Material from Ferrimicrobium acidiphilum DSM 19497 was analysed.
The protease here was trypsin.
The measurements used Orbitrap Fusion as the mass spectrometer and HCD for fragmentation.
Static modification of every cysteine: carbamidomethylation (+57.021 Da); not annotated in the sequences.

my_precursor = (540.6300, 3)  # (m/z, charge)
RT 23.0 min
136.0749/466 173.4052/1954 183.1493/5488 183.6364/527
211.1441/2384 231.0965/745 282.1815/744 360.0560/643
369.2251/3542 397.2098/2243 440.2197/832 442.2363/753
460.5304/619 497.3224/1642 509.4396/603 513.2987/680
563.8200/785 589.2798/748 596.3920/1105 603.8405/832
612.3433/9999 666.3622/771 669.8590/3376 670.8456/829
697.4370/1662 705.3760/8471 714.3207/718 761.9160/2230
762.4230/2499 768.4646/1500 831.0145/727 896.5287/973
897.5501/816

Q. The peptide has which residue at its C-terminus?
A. R (arginine).

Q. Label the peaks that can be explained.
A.
* 369.23 = y3+ +PPR
* 497.32 = y4+ +K
* 596.39 = y5+ +V
* 697.44 = y6+ +T
* 768.46 = y7+ +A
* 896.53 = y8+ +Q
* 513.30 = y9++ +E
* 563.82 = y10++ +T
* 612.34 = y11++ +P
* 669.86 = y12++ +D
* 705.38 = y13++ +A
* 761.92 = y14++ +L
* 211.14 = b2+ +PL
* 282.18 = b3+ +A
* 397.21 = b4+ +D
* 183.15 = a2+
* 231.10 = TE internal
* 762.42 = y14++ isotope

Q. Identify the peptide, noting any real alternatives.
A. PLADPTEQATVKPPR, 99%